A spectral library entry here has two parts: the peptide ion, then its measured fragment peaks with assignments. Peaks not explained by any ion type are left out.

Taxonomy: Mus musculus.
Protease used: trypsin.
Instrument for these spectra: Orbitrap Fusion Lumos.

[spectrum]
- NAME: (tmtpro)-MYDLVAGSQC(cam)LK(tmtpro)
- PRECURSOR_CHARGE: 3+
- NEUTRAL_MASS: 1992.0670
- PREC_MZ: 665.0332
mass INTENSITY ion
101.071 104 Imm-Q
136.077 26 Imm-Y
145.062 33 internal GS
198.088 69 internal SQ-H2O
216.099 72 internal SQ
279.098 25 internal YD
305.217 72 whole tag
376.129 23 internal SQC(cam)
408.261 34 a1
436.256 151 b1
451.322 558 y1
564.407 328 y2
599.321 69 b2
706.431 17 y3-H2O
714.348 999 b3
724.436 268 y3
799.440 83 a4
827.432 856 b4
835.470 43 y4-NH3
852.499 22 y4
898.505 29 a5
926.502 211 b5
996.554 41 y6
997.542 84 b6
1054.559 37 b7
1067.601 19 y7
1123.579 19 b8-H2O
1141.609 18 b8
Assignment confidence: almost certain